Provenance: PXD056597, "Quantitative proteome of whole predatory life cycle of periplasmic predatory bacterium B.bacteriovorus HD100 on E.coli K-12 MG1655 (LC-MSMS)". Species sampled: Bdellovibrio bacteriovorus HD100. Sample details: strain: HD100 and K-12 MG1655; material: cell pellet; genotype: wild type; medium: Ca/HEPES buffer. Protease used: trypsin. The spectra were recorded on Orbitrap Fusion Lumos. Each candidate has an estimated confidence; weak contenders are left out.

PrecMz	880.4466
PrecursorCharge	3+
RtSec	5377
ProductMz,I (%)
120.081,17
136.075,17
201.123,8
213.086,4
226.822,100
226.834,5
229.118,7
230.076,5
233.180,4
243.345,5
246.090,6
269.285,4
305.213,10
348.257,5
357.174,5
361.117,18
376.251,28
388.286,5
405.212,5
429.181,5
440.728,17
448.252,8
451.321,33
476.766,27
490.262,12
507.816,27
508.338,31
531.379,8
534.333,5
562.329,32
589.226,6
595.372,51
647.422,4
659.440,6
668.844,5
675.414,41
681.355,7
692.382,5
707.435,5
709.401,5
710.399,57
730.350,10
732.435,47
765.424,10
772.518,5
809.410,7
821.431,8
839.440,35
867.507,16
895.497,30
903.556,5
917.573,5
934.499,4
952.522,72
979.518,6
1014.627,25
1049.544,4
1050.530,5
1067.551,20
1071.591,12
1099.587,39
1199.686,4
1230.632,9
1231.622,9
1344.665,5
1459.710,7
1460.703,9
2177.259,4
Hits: {"[+304.2071]-AWLGYGFMNDIDLEDSGK[+304.2071]": "confident, 99%"}
Modified residues: a TMTpro tag on the N-terminus and a TMTpro tag on K18; Formula: C107[13C]14H181N23[15N]4O36S; Matched intensity: 67%; Backbone bonds with an ion: 16 of 17; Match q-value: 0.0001
Explained peaks: 451.32 [y1], 508.34 [y2], 595.37 [y3], 710.40 [y4], 839.44 [y5], 476.77 [y6^2], 1067.55 [y7], 376.25 [b1], 562.33 [b2], 675.41 [b3], 732.44 [b4], 895.50 [b5], 952.52 [b6], 1099.59 [b7], 1230.63 [b8], 1344.67 [b9], 692.38 [y4-H2O], 821.43 [y5-H2O], 1049.54 [y7-H2O], 1050.53 [y7-NH3], 348.26 [a1], 534.33 [a2], 647.42 [a3], 867.51 [a5], 1071.59 [a7], 201.12 [internal DI-CO], 229.12 [internal DI], 230.08 [internal ND], 246.09 [internal MN], 361.12 [internal MND], 120.08 [imm(F)], 136.08 [imm(Y)], 305.21 [whole tag]